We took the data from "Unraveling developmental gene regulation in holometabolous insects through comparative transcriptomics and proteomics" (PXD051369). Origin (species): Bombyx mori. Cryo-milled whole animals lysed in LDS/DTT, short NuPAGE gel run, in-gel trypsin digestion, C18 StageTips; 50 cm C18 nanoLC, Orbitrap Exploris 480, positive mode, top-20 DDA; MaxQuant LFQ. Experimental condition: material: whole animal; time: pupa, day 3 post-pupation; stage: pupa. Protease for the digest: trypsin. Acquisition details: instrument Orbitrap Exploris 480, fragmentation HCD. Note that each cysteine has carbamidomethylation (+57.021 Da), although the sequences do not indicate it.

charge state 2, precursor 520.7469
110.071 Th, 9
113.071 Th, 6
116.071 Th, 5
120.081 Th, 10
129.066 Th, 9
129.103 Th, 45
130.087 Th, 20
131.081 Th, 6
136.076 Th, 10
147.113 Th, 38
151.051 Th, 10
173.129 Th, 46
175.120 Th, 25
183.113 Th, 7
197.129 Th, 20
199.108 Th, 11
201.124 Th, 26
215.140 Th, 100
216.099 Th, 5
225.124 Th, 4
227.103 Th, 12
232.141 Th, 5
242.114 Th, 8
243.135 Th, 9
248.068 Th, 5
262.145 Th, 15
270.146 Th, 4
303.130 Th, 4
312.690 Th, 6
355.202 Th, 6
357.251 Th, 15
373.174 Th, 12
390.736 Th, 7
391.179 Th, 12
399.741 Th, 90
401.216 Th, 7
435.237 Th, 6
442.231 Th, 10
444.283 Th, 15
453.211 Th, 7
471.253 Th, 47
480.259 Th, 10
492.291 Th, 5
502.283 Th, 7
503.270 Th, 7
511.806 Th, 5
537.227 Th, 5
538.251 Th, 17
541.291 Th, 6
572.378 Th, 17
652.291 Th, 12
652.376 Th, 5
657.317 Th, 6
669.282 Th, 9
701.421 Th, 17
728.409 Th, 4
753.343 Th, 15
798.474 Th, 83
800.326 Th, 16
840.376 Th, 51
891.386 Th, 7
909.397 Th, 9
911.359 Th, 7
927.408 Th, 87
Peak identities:
| m/z | ion |
|---|---|
| 147.113 | y1+ +K |
| 391.179 | y3+ +ED |
| 538.251 | y4+ +F |
| 652.291 | y5+ +N |
| 753.343 | y6+ +T |
| 840.376 | y7+ +S |
| 927.408 | y8+ +S |
| 201.124 | b2+ +IS |
| 129.103 | y1-H2O+ |
| 130.087 | y1-NH3+ |
| 373.174 | y3-H2O+ |
| 909.397 | y8-H2O+ |
| 183.113 | b2-H2O+ |
| 270.146 | b3-H2O+ |
| 173.129 | a2+ |
| 303.130 | int STN |
| 120.081 | F immonium |
Top hit: ISSTNFEDK
Confidence: 99%
Elemental formula: C44H69N11O18; Precursor mass error: -2.8 ppm; Share of listed intensity explained: 37%; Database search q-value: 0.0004; Protein match: Carboxypeptidase B (101745363, U3LUX2); Location: 161-169; Protein's organism: Bombyx mori